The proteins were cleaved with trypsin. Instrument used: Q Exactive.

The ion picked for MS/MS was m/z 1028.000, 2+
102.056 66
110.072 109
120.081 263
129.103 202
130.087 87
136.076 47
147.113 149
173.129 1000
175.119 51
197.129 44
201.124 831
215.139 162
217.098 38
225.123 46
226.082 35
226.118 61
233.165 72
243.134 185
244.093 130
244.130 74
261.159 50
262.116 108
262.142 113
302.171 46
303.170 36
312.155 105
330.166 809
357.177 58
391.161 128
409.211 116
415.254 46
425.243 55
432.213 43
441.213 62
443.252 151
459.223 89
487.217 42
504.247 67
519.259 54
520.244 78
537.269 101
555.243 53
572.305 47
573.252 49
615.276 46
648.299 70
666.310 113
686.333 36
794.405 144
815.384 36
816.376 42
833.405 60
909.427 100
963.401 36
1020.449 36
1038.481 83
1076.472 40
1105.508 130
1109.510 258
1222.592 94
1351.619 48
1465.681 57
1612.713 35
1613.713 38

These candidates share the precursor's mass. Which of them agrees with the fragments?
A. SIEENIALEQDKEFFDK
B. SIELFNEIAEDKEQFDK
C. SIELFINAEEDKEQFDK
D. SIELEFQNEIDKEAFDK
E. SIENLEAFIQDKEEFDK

B.

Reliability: 0.99
Peaks accounted for: 102.056 -> immonium E | 120.081 -> immonium F | 129.103 -> y1-H2O | 130.087 -> y1-NH3 | 147.113 -> y1 | 173.129 -> a2 | 201.124 -> b2 | 215.139 -> internal IE-CO | 225.123 -> internal IE-H2O | 226.082 -> internal NE-H2O | 233.165 -> internal LF-CO | 243.134 -> internal IE | 244.093 -> internal NE | 244.130 -> y2-H2O | 261.159 -> internal LF | 262.142 -> y2 | 302.171 -> a3 | 312.155 -> b3-H2O | 330.166 -> b3 | 357.177 -> internal NEI | 391.161 -> internal FNE | 409.211 -> y3 | 415.254 -> a4 | 425.243 -> b4-H2O | 443.252 -> b4 | 504.247 -> internal ELFN | 519.259 -> y4-H2O | 520.244 -> y4-NH3 | 537.269 -> y4 | 572.305 -> b5-H2O | 648.299 -> y5-H2O | 666.310 -> y5 | 686.333 -> b12-H2O²⁺ | 794.405 -> y6 | 815.384 -> b7-H2O | 816.376 -> b7-NH3 | 833.405 -> b7 | 909.427 -> y7 | 1020.449 -> y8-H2O | 1038.481 -> y8 | 1109.510 -> y9 | 1222.592 -> y10 | 1351.619 -> y11 | 1465.681 -> y12